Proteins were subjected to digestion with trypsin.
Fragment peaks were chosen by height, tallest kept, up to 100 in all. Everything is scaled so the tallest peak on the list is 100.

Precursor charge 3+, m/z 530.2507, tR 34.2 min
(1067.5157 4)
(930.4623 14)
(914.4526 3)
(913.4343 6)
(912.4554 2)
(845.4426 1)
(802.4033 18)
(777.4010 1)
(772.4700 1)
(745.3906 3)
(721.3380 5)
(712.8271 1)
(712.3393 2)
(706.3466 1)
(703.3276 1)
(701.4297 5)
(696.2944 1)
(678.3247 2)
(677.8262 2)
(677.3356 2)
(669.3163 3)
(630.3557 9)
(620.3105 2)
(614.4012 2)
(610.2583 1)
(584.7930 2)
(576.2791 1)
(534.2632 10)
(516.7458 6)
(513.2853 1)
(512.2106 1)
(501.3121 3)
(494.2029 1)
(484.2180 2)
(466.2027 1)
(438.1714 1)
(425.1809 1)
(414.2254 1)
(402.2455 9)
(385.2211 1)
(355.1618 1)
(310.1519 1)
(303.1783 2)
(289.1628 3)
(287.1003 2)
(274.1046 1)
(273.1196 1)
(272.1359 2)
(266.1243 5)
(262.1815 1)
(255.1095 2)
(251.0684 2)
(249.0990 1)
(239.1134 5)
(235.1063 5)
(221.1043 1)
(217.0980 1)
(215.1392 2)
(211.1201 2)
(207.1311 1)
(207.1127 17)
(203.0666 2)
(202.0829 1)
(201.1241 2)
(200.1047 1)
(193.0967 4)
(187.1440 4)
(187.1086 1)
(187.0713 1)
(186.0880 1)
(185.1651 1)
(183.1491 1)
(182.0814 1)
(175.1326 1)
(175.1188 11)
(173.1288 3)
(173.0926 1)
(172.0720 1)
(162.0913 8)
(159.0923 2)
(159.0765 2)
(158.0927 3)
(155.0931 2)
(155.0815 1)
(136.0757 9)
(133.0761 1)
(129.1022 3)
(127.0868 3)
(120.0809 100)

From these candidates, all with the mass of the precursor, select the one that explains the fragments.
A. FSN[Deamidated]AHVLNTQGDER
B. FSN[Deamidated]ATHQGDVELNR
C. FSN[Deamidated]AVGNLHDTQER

Candidate B, FSN[Deamidated]ATHQGDVELNR.

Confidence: confident, 98%
Assigned peaks: 120.08 (imm. F), 155.08 (internal AT-H2O), 158.09 (y1-NH3), 159.08 (internal N[Deamidated]A-CO), 173.09 (internal AT), 175.12 (y1), 186.09 (internal QG), 187.07 (internal N[Deamidated]A), 203.07 (internal SN[Deamidated]), 207.11 (a2), 211.12 (internal TH-CO), 217.10 (b2-H2O), 221.10 (internal TH-H2O), 235.11 (b2), 239.11 (internal TH), 266.12 (internal HQ), 272.14 (y2-NH3), 274.10 (internal SN[Deamidated]A), 289.16 (y2), 310.15 (internal ATH), 385.22 (y3-NH3), 402.25 (y3), 425.18 (internal N[Deamidated]ATH), 438.17 (internal HQGD), 513.29 (y4-H2O), 534.26 (y9 2+), 576.28 (y10-NH3 2+), 584.79 (y10 2+), 620.31 (y11 2+), 630.36 (y5), 669.32 (y12-NH3 2+), 677.83 (y12 2+), 678.32 (y12 2+ isotope), 712.34 (y13-H2O 2+), 712.83 (y13-NH3 2+), 721.34 (y13 2+), 745.39 (y6), 802.40 (y7), 912.46 (y8-H2O), 913.43 (y8-NH3), 930.46 (y8), 1067.52 (y9)